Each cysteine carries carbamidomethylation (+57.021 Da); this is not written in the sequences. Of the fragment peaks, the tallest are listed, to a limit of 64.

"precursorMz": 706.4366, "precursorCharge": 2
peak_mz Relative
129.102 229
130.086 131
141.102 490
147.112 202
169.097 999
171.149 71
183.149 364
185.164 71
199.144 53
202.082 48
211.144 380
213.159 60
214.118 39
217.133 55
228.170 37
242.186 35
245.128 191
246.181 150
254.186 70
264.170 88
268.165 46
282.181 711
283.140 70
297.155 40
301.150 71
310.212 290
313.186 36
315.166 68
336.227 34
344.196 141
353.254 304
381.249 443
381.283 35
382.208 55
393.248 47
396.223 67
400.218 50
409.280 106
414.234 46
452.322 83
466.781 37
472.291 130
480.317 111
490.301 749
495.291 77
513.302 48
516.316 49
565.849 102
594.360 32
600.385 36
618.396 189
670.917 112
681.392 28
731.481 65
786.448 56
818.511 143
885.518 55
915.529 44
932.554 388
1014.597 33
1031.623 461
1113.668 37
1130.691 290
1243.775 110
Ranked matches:
1. APIVVNSIKPFVK (prob. 99%)
Modified residues: none | Share of listed intensity explained: 95% | Backbone bonds with an ion: 12 of 12 | Protein match: Isocitrate dehydrogenase [NADP] (Cthe_0285, A3DC45) | Protein positions: 110-122 | Protein's organism: Acetivibrio thermocellus | Precursor neutral mass: 1410.859 Da | Order not shown by the fragments: none
Peak annotations: 147.112 -> y1, 246.181 -> y2, 393.248 -> y3, 490.301 -> y4, 618.396 -> y5, 731.481 -> y6, 818.511 -> y7, 932.554 -> y8, 466.781 -> y8²⁺, 1031.623 -> y9, 516.316 -> y9²⁺, 1130.691 -> y10, 565.849 -> y10²⁺, 1243.775 -> y11, 670.917 -> y12²⁺, 169.097 -> b2, 282.181 -> b3, 381.249 -> b4, 480.317 -> b5, 594.360 -> b6, 681.392 -> b7, 129.102 -> y1-H2O, 130.086 -> y1-NH3, 228.170 -> y2-H2O, 472.291 -> y4-H2O, 915.529 -> y8-NH3, 1014.597 -> y9-NH3, 1113.668 -> y10-NH3, 264.170 -> b3-H2O, 141.102 -> a2, 254.186 -> a3, 353.254 -> a4, 452.322 -> a5, 171.149 -> int. VV-CO, 183.149 -> int. PI-CO, 185.164 -> int. IV-CO, 199.144 -> int. VV, 202.082 -> int. NS, 211.144 -> int. PI, 213.159 -> int. IV, 214.118 -> int. VN, 217.133 -> int. PF-CO, 242.186 -> int. IK, 245.128 -> int. PF, 283.140 -> int. VNS-H2O, 297.155 -> int. NSI-H2O, 301.150 -> int. VNS, 310.212 -> int. PIV, 313.186 -> int. VVN, 315.166 -> int. NSI, 344.196 -> int. PFV, 400.218 -> int. VVNS, 409.280 -> int. PIVV, 414.234 -> int. VNSI

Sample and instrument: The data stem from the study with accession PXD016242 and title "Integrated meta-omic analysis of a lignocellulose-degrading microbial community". Conditions of this sample: organism: SEM1b microbial consortium (Ruminiclostridium thermocellum, Coprothermobacter proteolyticus, Methanothermobacter thermautotrophicus and others); material: cells from culture; medium: spruce cellulose medium; time: 18 h. Proteins were digested with trypsin. Fragment spectra were generated by HCD and measured on Q Exactive.